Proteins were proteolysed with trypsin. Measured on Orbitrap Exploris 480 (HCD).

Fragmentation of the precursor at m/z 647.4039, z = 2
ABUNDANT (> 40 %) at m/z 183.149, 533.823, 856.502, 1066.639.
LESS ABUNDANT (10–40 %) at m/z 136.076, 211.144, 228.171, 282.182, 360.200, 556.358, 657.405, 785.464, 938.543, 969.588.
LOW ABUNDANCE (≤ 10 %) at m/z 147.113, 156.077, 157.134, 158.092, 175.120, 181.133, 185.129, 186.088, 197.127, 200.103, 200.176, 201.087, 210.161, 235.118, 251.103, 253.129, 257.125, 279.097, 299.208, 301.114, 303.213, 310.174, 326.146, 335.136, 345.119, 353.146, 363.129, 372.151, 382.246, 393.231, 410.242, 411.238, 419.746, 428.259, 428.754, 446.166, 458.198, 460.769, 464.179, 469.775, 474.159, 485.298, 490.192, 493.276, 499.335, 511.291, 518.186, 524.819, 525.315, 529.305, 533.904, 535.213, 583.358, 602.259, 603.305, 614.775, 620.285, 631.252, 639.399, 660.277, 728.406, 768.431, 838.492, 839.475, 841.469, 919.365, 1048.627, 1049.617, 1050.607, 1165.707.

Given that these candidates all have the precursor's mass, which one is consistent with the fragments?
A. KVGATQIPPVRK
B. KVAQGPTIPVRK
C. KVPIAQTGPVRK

The answer is C. Matches among the b and y ions: 8 for A, 9 for B and 15 for C.

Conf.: 99%
Interpreted peaks: 147.113: y1, 157.134: int IA-CO, 185.129: int IA, 197.127: int VP, 200.103: int AQ, 200.176: a2, 210.161: b2-H2O, 211.144: b2-NH3, 228.171: b2, 282.182: int PIA, 303.213: y2, 410.242: int PIAQ, 419.746: y8-H2O²⁺, 428.754: y8²⁺, 485.298: y9²⁺, 499.335: y4, 511.291: int PIAQT, 524.819: y10-H2O²⁺, 525.315: y10-NH3²⁺, 533.823: y10²⁺, 556.358: y5, 583.358: y11²⁺, 639.399: y6-H2O, 657.405: y6, 768.431: y7-NH3, 785.464: y7, 838.492: y8-H2O, 839.475: y8-NH3, 856.502: y8, 969.588: y9, 1048.627: y10-H2O, 1049.617: y10-NH3, 1066.639: y10, 1165.707: y11